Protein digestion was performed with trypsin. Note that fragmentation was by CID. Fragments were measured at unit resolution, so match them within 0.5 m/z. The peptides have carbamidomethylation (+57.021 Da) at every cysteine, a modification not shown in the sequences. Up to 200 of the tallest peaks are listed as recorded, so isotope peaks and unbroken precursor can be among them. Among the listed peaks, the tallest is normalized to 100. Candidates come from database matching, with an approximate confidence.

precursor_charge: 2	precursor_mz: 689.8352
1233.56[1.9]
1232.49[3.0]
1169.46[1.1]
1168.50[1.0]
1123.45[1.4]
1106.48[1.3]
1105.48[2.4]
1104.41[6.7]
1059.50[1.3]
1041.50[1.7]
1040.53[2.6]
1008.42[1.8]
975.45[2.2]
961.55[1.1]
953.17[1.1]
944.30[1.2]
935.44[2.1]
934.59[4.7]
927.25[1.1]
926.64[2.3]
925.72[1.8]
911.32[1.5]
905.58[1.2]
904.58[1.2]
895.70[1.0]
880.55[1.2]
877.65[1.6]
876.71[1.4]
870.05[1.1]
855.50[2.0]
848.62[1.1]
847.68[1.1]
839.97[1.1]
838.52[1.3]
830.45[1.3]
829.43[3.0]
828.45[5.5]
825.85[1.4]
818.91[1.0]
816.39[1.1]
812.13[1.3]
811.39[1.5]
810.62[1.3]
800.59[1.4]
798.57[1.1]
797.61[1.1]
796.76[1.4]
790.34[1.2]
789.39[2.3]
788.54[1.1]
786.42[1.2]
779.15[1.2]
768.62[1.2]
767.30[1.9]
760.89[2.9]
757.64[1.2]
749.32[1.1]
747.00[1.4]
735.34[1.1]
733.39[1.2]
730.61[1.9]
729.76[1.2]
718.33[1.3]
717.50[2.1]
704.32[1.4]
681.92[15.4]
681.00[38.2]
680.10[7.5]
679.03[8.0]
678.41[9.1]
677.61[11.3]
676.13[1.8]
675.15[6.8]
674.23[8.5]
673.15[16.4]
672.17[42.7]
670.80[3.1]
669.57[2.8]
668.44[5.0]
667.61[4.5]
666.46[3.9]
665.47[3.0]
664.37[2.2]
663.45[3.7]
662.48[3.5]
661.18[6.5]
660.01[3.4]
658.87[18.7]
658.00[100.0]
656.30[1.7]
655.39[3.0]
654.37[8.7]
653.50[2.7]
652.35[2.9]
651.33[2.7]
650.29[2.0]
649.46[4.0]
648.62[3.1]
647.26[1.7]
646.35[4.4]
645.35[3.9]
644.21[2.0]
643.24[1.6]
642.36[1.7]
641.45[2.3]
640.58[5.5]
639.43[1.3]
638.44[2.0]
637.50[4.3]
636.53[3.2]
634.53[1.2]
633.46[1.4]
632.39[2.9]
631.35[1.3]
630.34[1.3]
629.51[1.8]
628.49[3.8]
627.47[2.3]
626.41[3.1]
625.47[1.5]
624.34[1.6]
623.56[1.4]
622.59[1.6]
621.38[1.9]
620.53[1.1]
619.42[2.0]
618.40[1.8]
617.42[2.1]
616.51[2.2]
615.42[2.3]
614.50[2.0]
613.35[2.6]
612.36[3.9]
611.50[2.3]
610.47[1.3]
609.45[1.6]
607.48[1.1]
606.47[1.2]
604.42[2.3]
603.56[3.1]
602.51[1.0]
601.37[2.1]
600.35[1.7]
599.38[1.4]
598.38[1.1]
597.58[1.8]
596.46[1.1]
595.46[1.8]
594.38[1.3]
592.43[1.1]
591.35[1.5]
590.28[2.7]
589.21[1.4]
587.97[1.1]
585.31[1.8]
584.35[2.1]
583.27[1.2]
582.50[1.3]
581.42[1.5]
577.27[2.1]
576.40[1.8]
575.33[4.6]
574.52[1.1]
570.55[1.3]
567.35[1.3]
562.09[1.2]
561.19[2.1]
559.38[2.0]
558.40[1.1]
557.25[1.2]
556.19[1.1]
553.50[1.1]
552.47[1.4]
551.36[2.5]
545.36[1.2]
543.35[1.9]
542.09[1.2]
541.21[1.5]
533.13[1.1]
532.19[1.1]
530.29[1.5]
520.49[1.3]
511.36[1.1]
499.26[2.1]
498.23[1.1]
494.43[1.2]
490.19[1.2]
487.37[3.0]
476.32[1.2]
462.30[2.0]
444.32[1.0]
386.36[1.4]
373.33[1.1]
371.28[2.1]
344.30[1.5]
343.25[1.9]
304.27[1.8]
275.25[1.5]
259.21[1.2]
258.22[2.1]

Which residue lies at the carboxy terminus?
K = lysine.

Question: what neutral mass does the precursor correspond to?
The calculation (m/z − 1.00728) × 2 returns 1377.656 Da.

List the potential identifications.
  VRDQLSEM(ox)EQK - high, 99%

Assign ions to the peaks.
  371.28 b3
  499.26 b4
  551.36 y4
  612.36 b5
  681.00 precursor-H2O++
  828.45 b7
  829.43 b7 isotope
  975.45 b8
  1104.41 b9
  1232.49 b10
  1233.56 b10 isotope

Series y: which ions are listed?
y4.